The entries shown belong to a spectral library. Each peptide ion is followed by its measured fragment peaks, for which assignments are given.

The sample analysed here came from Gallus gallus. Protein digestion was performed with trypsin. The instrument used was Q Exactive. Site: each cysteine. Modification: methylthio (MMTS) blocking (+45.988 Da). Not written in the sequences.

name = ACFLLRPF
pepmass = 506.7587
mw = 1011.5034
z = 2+
| m/z (Th) | Relative intensity | Ion |
| :-: | :-: | :-: |
| 100.022 | 11 |  |
| 103.054 | 2 |  |
| 110.072 | 13 |  |
| 112.087 | 5 | imm(R-NH3) |
| 114.079 | 1 |  |
| 115.087 | 3 |  |
| 117.048 | 2 |  |
| 120.081 | 100 | imm(F) |
| 122.008 | 10 |  |
| 129.102 | 2 |  |
| 136.075 | 3 |  |
| 141.102 | 5 |  |
| 145.043 | 27 |  |
| 147.087 | 2 |  |
| 157.108 | 4 |  |
| 159.090 | 4 |  |
| 173.121 | 22 |  |
| 175.119 | 6 |  |
| 193.047 | 37 | a2 |
| 195.057 | 4 |  |
| 199.180 | 5 |  |
| 201.123 | 8 |  |
| 221.047 | 24 |  |
| 233.165 | 18 | int(FL-CO) |
| 253.166 | 16 |  |
| 258.098 | 2 |  |
| 261.160 | 7 | int(FL) |
| 263.139 | 26 | y2 |
| 270.199 | 7 |  |
| 272.172 | 2 |  |
| 275.125 | 2 |  |
| 288.161 | 9 |  |
| 297.073 | 4 | int(CF) |
| 368.109 | 10 | b3 |
| 383.276 | 8 | int(LLR) |
| 402.212 | 5 | y3-NH3 |
| 419.240 | 14 | y3 |
| 469.258 | 6 |  |
| 530.341 | 9 | int(FLLR) |
| 532.325 | 59 | y4 |
| 584.281 | 5 |  |
| 645.408 | 55 | y5 |
| 697.364 | 7 |  |
| 792.476 | 46 | y6 |
| 810.447 | 8 |  |
| 941.474 | 8 | y7 |
Confidence: 0.99

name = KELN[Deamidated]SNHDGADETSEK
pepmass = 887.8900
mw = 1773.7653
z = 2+
| m/z (Th) | Relative intensity | Ion |
| :-: | :-: | :-: |
| 101.108 | 7 | a1 |
| 110.072 | 4 | imm(H) |
| 126.055 | 4 |  |
| 129.102 | 32 | y1-H2O |
| 138.055 | 16 |  |
| 147.113 | 18 | y1 |
| 168.066 | 11 |  |
| 186.077 | 5 |  |
| 204.087 | 11 |  |
| 240.134 | 19 | b2-H2O |
| 258.146 | 18 | b2 |
| 262.547 | 3 |  |
| 276.155 | 6 | y2 |
| 343.234 | 4 | a3 |
| 353.219 | 8 | b3-H2O |
| 363.187 | 19 | y3 |
| 371.229 | 19 | b3 |
| 464.238 | 17 | y4 |
| 486.255 | 42 | b4 |
| 593.277 | 25 | y5 |
| 645.265 | 14 | y12 2+ |
| 702.780 | 18 | y13 2+ |
| 750.312 | 12 | b14 2+ |
| 759.321 | 46 | y14 2+ |
| 805.837 | 17 | b15-H2O 2+ |
| 814.838 | 34 | b15 2+ |
| 823.846 | 28 | y15 2+ |
| 836.365 | 40 | y8 |
| 878.884 | 100 | precursor-H2O 2+ |
| 939.416 | 18 | b8 |
| 951.396 | 21 | y9 |
| 1088.452 | 15 | y10 |
| 1182.498 | 21 | b11 |
| 1289.521 | 46 | y12 |
| 1404.548 | 37 | y13 |
| 1517.624 | 10 | y14 |
Confidence: 0.99

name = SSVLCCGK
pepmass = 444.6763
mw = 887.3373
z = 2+
| m/z (Th) | Relative intensity | Ion |
| :-: | :-: | :-: |
| 102.055 | 16 |  |
| 104.053 | 4 |  |
| 110.072 | 7 |  |
| 112.087 | 1 |  |
| 120.081 | 8 |  |
| 122.009 | 3 |  |
| 129.091 | 35 |  |
| 132.081 | 2 |  |
| 136.076 | 7 |  |
| 141.081 | 4 |  |
| 143.118 | 2 |  |
| 147.088 | 42 |  |
| 149.044 | 8 |  |
| 157.075 | 8 |  |
| 159.095 | 42 |  |
| 167.056 | 23 |  |
| 170.061 | 7 |  |
| 173.129 | 1 |  |
| 175.090 | 28 |  |
| 183.113 | 1 |  |
| 187.094 | 10 |  |
| 201.124 | 8 |  |
| 204.135 | 23 | y2 |
| 213.160 | 8 |  |
| 215.136 | 2 |  |
| 223.080 | 5 |  |
| 225.043 | 9 |  |
| 228.134 | 3 |  |
| 235.093 | 4 |  |
| 243.135 | 2 |  |
| 247.076 | 2 |  |
| 251.107 | 8 |  |
| 256.129 | 12 | b3-H2O |
| 263.087 | 5 |  |
| 272.172 | 5 |  |
| 274.155 | 3 |  |
| 288.184 | 2 |  |
| 309.156 | 2 |  |
| 324.979 | 3 |  |
| 341.024 | 9 |  |
| 342.993 | 6 |  |
| 353.131 | 28 | y3 |
| 359.029 | 100 |  |
| 385.258 | 7 |  |
| 429.090 | 3 |  |
| 496.290 | 4 |  |
| 502.128 | 33 | y4 |
| 514.298 | 15 |  |
| 529.347 | 2 |  |
| 600.384 | 3 |  |
| 615.212 | 31 | y5 |
| 658.386 | 4 |  |
| 700.378 | 6 |  |
| 714.280 | 11 | y6 |
| 731.422 | 3 |  |
Confidence: 0.99

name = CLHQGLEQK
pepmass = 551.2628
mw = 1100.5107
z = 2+
| m/z (Th) | Relative intensity | Ion |
| :-: | :-: | :-: |
| 102.053 | 16 |  |
| 104.053 | 3 |  |
| 110.072 | 100 | imm(H) |
| 120.081 | 9 |  |
| 122.041 | 7 |  |
| 129.098 | 84 |  |
| 130.083 | 25 |  |
| 136.076 | 31 |  |
| 138.064 | 6 |  |
| 141.082 | 5 |  |
| 143.087 | 16 |  |
| 147.111 | 39 | y1 |
| 155.088 | 11 |  |
| 157.121 | 11 |  |
| 159.089 | 5 |  |
| 166.065 | 14 |  |
| 169.117 | 5 |  |
| 171.100 | 8 |  |
| 173.108 | 5 |  |
| 175.107 | 28 |  |
| 177.075 | 4 |  |
| 183.118 | 4 |  |
| 187.094 | 19 |  |
| 189.087 | 8 |  |
| 191.085 | 10 |  |
| 199.173 | 67 |  |
| 201.112 | 5 |  |
| 204.134 | 8 |  |
| 209.121 | 7 |  |
| 213.103 | 6 |  |
| 215.127 | 7 |  |
| 217.082 | 12 |  |
| 220.108 | 11 |  |
| 223.090 | 10 |  |
| 227.162 | 26 |  |
| 232.141 | 24 |  |
| 235.097 | 38 | a2 |
| 237.132 | 25 |  |
| 240.125 | 16 |  |
| 244.149 | 10 |  |
| 249.146 | 24 |  |
| 251.111 | 8 |  |
| 253.051 | 4 |  |
| 258.139 | 31 |  |
| 263.131 | 6 |  |
| 266.125 | 18 |  |
| 275.164 | 18 |  |
| 277.154 | 3 |  |
| 296.132 | 6 |  |
| 317.203 | 3 |  |
| 324.148 | 5 |  |
| 326.183 | 3 |  |
| 341.176 | 4 |  |
| 346.209 | 5 |  |
| 349.185 | 3 |  |
| 354.141 | 7 |  |
| 369.191 | 8 |  |
| 382.136 | 7 | b3-H2O |
| 386.204 | 8 | y3-H2O |
| 400.150 | 28 | b3 |
| 404.192 | 9 |  |
| 409.164 | 8 |  |
| 411.708 | 8 | y7-NH3 2+ |
| 417.176 | 7 |  |
| 420.223 | 42 | y7 2+ |
| 423.214 | 7 |  |
| 428.214 | 4 | int(QGLE) |
| 432.261 | 13 |  |
| 436.232 | 8 | int(LHQG) |
| 443.736 | 15 |  |
| 452.203 | 5 |  |
| 487.666 | 7 |  |
| 494.747 | 9 |  |
| 528.203 | 9 | b4 |
| 542.701 | 9 |  |
| 546.261 | 9 |  |
| 565.271 | 12 |  |
| 574.321 | 20 | y5 |
| 585.228 | 11 | b5 |
| 617.299 | 11 |  |
| 670.301 | 6 |  |
| 685.354 | 17 | y6-NH3 |
| 688.344 | 4 |  |
| 690.320 | 6 |  |
| 693.331 | 6 |  |
| 696.379 | 4 |  |
| 698.312 | 9 | b6 |
| 702.384 | 12 | y6 |
| 745.359 | 11 |  |
| 747.362 | 6 |  |
| 761.341 | 6 |  |
| 785.354 | 6 |  |
| 789.404 | 6 |  |
| 802.380 | 25 |  |
| 825.419 | 9 |  |
| 827.347 | 11 | b7 |
| 839.438 | 17 | y7 |
| 843.404 | 5 |  |
| 873.417 | 84 |  |
| 987.497 | 6 |  |
Confidence: 0.99